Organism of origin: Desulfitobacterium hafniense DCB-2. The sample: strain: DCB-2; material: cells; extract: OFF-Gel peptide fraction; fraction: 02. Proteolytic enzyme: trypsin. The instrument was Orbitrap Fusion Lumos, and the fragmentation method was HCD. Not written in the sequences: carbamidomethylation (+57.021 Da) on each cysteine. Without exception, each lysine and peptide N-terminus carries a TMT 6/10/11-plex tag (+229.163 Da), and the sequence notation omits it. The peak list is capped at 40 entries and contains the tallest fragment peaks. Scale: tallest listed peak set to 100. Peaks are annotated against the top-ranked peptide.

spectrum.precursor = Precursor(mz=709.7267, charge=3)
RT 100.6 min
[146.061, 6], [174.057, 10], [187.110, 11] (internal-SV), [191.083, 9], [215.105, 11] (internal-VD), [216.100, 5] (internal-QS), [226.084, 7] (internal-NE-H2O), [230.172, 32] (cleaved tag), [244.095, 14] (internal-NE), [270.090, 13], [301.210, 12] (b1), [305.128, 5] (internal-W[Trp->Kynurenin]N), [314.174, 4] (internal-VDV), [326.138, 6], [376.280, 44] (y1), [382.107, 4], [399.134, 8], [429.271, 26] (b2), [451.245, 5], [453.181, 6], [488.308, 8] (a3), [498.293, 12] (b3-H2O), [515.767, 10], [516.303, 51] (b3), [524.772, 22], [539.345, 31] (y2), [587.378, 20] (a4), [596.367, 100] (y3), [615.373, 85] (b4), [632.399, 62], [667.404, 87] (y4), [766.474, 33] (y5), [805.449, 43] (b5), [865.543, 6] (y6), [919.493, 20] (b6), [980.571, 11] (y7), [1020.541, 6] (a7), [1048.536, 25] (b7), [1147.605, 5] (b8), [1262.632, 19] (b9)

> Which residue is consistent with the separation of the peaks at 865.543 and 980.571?
That is a gap of 115.028, so it matches aspartate (D) (residue mass 115.027).

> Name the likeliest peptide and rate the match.
#1 AQSVW[Trp->Kynurenin]NEVDVVAGYK [90%]

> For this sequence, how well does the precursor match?
We calculate m/z 709.7211, so the error is +7.9 ppm.